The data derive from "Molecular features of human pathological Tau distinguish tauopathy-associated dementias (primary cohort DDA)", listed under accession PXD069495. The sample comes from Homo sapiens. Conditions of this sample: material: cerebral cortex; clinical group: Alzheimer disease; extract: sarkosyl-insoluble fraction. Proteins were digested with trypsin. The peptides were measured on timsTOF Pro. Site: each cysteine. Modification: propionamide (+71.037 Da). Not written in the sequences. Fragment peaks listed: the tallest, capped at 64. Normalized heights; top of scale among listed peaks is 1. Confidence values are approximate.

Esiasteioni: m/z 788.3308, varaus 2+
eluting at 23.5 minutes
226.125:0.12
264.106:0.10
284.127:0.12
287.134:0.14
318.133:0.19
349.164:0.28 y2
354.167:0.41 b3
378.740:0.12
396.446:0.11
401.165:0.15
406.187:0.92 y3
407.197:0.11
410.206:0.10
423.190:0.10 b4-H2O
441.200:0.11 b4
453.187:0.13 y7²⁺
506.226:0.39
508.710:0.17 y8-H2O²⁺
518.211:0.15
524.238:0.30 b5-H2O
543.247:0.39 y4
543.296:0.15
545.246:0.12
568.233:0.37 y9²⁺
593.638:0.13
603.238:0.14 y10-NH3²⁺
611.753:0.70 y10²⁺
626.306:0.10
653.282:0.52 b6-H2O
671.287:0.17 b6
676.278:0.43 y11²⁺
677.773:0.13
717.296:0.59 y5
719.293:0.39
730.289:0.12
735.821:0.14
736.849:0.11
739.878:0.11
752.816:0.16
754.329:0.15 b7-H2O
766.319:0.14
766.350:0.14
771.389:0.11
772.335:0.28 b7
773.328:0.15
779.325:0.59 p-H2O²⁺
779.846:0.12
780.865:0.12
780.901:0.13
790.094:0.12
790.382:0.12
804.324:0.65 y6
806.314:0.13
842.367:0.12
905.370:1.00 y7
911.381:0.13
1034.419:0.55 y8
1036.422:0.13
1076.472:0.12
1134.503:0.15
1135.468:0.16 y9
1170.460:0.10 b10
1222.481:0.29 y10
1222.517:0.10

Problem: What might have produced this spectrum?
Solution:
  (pyro)-QIESTETSCHGCR	99%

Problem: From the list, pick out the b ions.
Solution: b3, b4, b6, b7 and b10.

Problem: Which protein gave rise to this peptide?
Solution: E3 ubiquitin-protein ligase RNF114 (RNF114, Q9Y508), residues 83 to 95.